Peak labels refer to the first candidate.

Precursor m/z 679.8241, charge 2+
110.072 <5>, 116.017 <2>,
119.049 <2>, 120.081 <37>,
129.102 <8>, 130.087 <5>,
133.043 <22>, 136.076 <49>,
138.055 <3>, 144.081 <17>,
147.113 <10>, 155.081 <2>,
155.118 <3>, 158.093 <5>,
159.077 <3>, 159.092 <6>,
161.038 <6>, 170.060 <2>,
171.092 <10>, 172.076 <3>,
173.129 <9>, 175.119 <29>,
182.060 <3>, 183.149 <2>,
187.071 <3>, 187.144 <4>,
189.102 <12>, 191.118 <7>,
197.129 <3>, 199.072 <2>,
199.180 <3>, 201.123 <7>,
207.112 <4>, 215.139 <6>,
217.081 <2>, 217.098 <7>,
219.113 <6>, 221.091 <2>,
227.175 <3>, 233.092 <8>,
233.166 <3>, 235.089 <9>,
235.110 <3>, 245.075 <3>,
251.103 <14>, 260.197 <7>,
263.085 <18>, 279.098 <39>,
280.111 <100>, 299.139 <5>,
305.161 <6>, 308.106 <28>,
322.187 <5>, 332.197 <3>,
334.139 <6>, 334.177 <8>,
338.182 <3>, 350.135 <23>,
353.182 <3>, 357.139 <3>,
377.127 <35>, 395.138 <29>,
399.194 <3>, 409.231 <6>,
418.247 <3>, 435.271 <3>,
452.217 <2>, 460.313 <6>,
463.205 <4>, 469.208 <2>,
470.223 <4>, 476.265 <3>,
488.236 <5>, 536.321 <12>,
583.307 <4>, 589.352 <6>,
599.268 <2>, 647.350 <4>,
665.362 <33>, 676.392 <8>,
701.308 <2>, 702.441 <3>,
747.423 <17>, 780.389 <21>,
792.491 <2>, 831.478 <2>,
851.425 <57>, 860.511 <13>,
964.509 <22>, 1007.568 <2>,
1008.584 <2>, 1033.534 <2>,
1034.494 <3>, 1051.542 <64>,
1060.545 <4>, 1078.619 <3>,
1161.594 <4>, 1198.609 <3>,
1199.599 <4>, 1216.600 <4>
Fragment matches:
175.119 → y1 +R
322.187 → y2 +F
435.271 → y3 +L
536.321 → y4 +T
665.362 → y5 +E
780.389 → y6 +D
851.425 → y7 +A
964.509 → y8 +I
1051.542 → y9 +S
1198.609 → y10 +F
308.106 → b2 +C[Carbamidomethyl]F
395.138 → b3 +S
158.093 → y1-NH3
305.161 → y2-NH3
418.247 → y3-NH3
647.350 → y5-H2O
1033.534 → y9-H2O
377.127 → b3-H2O
133.043 → a1
280.111 → a2
159.077 → int(AD-CO)
173.129 → int(SI-CO)
187.071 → int(AD)
187.144 → int(TL-CO)
197.129 → int(TL-H2O)
201.123 → int(SI)
207.112 → int(FS-CO)
215.139 → int(TL)
217.081 → int(DE-CO)
217.098 → int(FS-H2O)
235.110 → int(FS)
245.075 → int(DE)
120.081 → imm. F
Putative peptide: C[Carbamidomethyl]FSIADETLFR [almost certain, 99%]
Calculated monoisotopic mass: 1357.6336 Da; Mass error: +0.0 ppm; Intensity explained: 56%; Bonds covered: 10 of 10; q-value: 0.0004; Observed mass: 1357.634 Da; Stretches of unproven order: none

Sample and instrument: The study covers Spodoptera frugiperda and Trichoplusia ni. Recorded for this sample: strain: Sf21; material: cells; extract: tryptic peptides, high pH reversed-phase prefractionated; method: MaxQuant Andromeda peak list, HCD FTMS. Digestion was done with trypsin. Peaks come from MaxQuant's processed lists, in which most multiply charged fragments are given as 1+.